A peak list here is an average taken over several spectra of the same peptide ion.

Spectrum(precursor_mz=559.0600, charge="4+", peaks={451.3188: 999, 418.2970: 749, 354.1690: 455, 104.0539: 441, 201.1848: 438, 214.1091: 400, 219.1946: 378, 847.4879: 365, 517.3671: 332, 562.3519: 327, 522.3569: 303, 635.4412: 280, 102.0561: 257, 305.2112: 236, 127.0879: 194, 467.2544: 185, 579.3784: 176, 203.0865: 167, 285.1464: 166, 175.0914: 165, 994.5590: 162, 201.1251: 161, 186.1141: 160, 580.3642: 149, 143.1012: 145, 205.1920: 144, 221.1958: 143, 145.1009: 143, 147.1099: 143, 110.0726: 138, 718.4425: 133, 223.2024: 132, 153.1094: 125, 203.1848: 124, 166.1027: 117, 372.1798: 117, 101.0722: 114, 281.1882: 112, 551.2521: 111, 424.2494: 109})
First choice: [+304.2054]-LVSNEFVAMMDLQK[+304.2054] (confidence 99%)
PTMs: an iTRAQ 8-plex tag on the N-terminus and an iTRAQ 8-plex tag on K14
Formula: C85[13C]14H165N23[15N]2O28S2
Intensity explained: 44%
Cleavages seen: 7 of 13
Protein's organism: Escherichia coli
Residues whose order the peaks leave open: S3-N4, V7-L12
Peak assignments: y1 (451.3188), b1 (418.2970), imm. M (104.0539), b5 (847.4879), b2 (517.3671), y2-NH3 (562.3519), imm. E (102.0561), cleaved tag (305.2112), y2 (579.3784), b6 (994.5590), b4 (718.4425), imm. Q (101.0722)

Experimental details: The sample under study is from Escherichia coli. Note that fragmentation was by HCD.